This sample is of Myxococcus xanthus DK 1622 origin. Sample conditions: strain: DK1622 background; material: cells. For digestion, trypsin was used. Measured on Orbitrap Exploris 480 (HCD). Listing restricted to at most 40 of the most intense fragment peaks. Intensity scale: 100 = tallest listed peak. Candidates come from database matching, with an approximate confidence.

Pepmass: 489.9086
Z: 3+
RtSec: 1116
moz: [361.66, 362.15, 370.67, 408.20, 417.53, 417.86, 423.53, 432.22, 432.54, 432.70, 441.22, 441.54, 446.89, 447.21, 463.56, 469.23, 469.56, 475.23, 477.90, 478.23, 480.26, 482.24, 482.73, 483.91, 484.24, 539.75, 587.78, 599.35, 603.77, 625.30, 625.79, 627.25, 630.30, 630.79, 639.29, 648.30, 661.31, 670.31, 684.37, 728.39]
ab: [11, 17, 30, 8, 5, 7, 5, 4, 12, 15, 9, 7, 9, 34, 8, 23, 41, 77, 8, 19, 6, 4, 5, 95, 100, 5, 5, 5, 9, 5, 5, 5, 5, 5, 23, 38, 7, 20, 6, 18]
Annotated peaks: -
First choice: unidentified